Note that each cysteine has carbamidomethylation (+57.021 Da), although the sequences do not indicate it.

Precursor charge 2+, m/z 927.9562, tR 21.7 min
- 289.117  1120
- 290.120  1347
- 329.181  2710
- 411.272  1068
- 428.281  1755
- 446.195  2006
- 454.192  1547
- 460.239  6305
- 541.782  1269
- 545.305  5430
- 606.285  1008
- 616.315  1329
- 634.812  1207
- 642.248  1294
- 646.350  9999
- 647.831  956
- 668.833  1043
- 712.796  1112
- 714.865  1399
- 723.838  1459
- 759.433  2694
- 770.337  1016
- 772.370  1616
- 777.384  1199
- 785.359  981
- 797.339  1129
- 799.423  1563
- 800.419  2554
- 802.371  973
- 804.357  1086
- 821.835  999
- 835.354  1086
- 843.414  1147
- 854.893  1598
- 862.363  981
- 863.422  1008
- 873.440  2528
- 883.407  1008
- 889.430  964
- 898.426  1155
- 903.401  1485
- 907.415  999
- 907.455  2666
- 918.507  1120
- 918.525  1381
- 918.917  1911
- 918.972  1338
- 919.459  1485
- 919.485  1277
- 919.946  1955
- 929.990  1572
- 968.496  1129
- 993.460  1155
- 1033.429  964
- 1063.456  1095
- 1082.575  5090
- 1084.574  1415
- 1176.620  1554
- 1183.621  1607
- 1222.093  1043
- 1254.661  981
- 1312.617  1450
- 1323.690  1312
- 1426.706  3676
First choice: SGGSRSFSTASAITPSVSR [90%]
Modified residues: none
Error: -13.6 ppm
Cleavages seen: 6 of 18
Precursor neutral mass: 1853.898 Da
Peak assignments:
545.305 → y5
646.350 → y6
759.433 → y7
1176.620 → y12
1323.690 → y13
289.117 → b4
918.972 → p-H2O++
919.459 → p-NH3++

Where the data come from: The sample derives from Mus musculus. Recorded for this sample: material: spleen macrophages; health: beta-thalassemia; genotype: Hbbth3/+ (heterozygous beta1/beta2 globin deletion). The peptides come from proteins digested with trypsin. The measurements were made on timsTOF Pro 2.